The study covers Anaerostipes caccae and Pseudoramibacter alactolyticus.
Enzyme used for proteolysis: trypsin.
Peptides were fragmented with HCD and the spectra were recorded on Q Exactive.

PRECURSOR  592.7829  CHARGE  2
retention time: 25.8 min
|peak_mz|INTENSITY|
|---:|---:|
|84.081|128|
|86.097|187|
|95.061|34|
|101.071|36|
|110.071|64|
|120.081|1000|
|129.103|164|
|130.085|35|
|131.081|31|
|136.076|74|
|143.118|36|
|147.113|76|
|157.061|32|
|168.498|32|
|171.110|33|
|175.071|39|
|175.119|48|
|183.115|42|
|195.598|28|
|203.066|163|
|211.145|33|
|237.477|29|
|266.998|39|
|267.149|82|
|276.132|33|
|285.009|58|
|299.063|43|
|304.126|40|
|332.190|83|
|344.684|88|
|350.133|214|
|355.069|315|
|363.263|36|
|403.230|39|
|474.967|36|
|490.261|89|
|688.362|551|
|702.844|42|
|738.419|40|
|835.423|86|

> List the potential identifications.
- SDFFPTSAGQK - 99%

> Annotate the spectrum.
m/z 84.08: immonium K-NH3
m/z 101.07: immonium Q
m/z 120.08: immonium F
m/z 129.10: y1-H2O
m/z 130.09: y1-NH3
m/z 147.11: y1
m/z 175.07: a2
m/z 203.07: b2
m/z 332.19: y3
m/z 344.68: y7²⁺
m/z 350.13: b3
m/z 403.23: y4
m/z 490.26: y5
m/z 688.36: y7
m/z 835.42: y8